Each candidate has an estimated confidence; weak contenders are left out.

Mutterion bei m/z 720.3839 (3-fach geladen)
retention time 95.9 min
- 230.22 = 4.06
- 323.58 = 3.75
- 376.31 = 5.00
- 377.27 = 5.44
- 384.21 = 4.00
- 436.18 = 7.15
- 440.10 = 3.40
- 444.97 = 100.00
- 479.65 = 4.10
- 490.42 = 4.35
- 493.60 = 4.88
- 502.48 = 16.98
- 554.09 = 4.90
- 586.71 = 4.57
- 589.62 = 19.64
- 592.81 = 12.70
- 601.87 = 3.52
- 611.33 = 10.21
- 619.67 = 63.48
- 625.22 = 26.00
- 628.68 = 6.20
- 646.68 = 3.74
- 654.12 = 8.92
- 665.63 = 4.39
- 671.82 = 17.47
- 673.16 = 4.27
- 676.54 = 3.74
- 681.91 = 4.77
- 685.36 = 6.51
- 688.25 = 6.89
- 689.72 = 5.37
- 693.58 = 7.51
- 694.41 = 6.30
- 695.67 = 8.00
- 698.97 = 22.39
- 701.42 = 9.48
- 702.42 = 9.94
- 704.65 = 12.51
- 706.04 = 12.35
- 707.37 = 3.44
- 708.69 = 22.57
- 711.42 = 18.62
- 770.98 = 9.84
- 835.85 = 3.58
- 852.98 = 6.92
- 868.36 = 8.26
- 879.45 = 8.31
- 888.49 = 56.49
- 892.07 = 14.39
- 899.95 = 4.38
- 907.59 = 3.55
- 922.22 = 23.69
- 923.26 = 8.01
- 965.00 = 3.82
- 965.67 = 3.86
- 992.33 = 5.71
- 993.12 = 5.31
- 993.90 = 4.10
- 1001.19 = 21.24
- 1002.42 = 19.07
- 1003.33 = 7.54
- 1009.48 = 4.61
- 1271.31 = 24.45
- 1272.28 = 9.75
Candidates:
* [TMT6plex]-FLESTDSFN[Deamidated]NELK[TMT6plex]R - very high
Protein: SWI/SNF-related matrix-associated actin-dependent regulator of chromatin subfamily E member 1 (SMARCE1, Q969G3)
Observed mass: 2158.130 Da
Fragment assignments:
- 230.22 = 4.06 ?
- 323.58 = 3.75 ?
- 376.31 = 5.00 ?
- 377.27 = 5.44 ?
- 384.21 = 4.00 ?
- 436.18 = 7.15 ?
- 440.10 = 3.40 ?
- 444.97 = 100.00 y5^2+
- 479.65 = 4.10 ?
- 490.42 = 4.35 ?
- 493.60 = 4.88 ?
- 502.48 = 16.98 y6^2+
- 554.09 = 4.90 ?
- 586.71 = 4.57 ?
- 589.62 = 19.64 ?
- 592.81 = 12.70 ?
- 601.87 = 3.52 ?
- 611.33 = 10.21 ?
- 619.67 = 63.48 y8^2+
- 625.22 = 26.00 ?
- 628.68 = 6.20 ?
- 646.68 = 3.74 ?
- 654.12 = 8.92 ?
- 665.63 = 4.39 ?
- 671.82 = 17.47 ?
- 673.16 = 4.27 ?
- 676.54 = 3.74 ?
- 681.91 = 4.77 ?
- 685.36 = 6.51 ?
- 688.25 = 6.89 b4-H2O
- 689.72 = 5.37 ?
- 693.58 = 7.51 ?
- 694.41 = 6.30 ?
- 695.67 = 8.00 ?
- 698.97 = 22.39 ?
- 701.42 = 9.48 ?
- 702.42 = 9.94 ?
- 704.65 = 12.51 ?
- 706.04 = 12.35 b4
- 707.37 = 3.44 ?
- 708.69 = 22.57 ?
- 711.42 = 18.62 ?
- 770.98 = 9.84 y11^2+
- 835.85 = 3.58 ?
- 852.98 = 6.92 ?
- 868.36 = 8.26 ?
- 879.45 = 8.31 ?
- 888.49 = 56.49 y5
- 892.07 = 14.39 y13^2+
- 899.95 = 4.38 ?
- 907.59 = 3.55 ?
- 922.22 = 23.69 b6
- 923.26 = 8.01 b6 iso1
- 965.00 = 3.82 ?
- 965.67 = 3.86 ?
- 992.33 = 5.71 ?
- 993.12 = 5.31 ?
- 993.90 = 4.10 ?
- 1001.19 = 21.24 ?
- 1002.42 = 19.07 ?
- 1003.33 = 7.54 ?
- 1009.48 = 4.61 b7
- 1271.31 = 24.45 b9
- 1272.28 = 9.75 b9 iso1

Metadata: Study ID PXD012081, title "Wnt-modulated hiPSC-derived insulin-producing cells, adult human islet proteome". Sample from Homo sapiens. Recorded for this sample: run type: fraction series; material: hiPSC-derived pancreatic endocrine cells and adult pancreatic islets (mixed in TMT pool); extract: basic pH reversed-phase peptide fraction. Enzyme used for proteolysis: trypsin. Instrument and fragmentation method: Orbitrap Fusion, CID. Fragment tolerance: 0.5 m/z.